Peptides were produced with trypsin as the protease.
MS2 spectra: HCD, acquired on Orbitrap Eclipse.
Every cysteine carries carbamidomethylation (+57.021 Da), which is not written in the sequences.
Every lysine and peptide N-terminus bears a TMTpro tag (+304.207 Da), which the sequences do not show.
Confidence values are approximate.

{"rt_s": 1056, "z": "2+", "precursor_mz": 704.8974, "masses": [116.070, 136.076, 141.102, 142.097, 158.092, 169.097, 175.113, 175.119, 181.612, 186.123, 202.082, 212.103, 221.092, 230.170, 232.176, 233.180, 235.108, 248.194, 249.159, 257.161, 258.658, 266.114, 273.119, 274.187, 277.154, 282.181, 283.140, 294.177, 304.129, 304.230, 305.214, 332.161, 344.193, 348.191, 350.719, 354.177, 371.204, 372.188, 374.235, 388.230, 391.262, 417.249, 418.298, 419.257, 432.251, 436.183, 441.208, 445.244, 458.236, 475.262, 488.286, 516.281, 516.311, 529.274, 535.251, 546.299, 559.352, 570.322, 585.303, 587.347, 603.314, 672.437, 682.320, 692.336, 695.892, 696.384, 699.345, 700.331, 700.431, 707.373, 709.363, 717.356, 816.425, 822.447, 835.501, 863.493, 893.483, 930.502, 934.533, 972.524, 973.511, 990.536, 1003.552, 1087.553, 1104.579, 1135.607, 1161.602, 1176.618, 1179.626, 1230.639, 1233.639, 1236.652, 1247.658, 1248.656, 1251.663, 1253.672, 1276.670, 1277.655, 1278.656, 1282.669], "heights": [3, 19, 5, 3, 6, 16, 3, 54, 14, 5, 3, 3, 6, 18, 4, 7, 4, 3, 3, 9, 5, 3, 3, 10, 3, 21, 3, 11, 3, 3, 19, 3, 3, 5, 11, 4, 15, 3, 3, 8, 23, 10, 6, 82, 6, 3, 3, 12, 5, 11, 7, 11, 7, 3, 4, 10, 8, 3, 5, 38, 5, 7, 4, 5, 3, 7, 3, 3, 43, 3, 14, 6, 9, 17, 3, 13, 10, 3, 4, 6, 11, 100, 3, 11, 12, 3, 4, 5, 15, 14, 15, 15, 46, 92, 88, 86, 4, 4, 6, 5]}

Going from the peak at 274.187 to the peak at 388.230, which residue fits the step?
With a residue mass of 114.043, asparagine (N) matches the gap of 114.043.

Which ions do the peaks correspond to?
y1 +R (175.119); y2 +V (274.187); y3 +N (388.230); y4 +S (475.262); y5 +A (546.299); y6 +Y (709.363); y7 +L (822.447); y8 +A (893.483); y9 +P (990.536); b1 +N (419.257); b2 +P (516.311); b3 +A (587.347); b4 +L (700.431); b5 +Y (863.493); b6 +A (934.533); b8 +SN (1135.607); y1-NH3 (158.092); y2-NH3 (257.161); y3-NH3 (371.204); y4-NH3 (458.236); y5-NH3 (529.274); y6-NH3 (692.336); y9-H2O (972.524); y9-NH3 (973.511); b3-NH3 (570.322); b7-H2O (1003.552); a1 (391.262); a3 (559.352); a4 (672.437); a5 (835.501); prec-H2O 2+ (695.892); prec-NH3 2+ (696.384); internal-PA-CO (141.102); internal-PA (169.097); internal-SN (202.082); internal-YA (235.108); internal-LY-CO (249.159); internal-ASN (273.119); internal-LY (277.154); internal-PAL (282.181); internal-ALY (348.191); internal-ASNV (372.188); internal-YASN (436.183); internal-PALY (445.244); internal-PALYA (516.281); internal-PALYAS (603.314); imm(Y) (136.076); whole tag (305.214)

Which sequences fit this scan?
1) NPALYASNVR, secure, 99%

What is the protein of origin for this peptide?
Lysophosphatidylcholine acyltransferase 1 (LPCAT1, Q8NF37), residues 286 to 295.

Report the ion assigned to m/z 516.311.
The signal at m/z 516.311 is annotated b2: the first 2 residues (NP), charge 1+.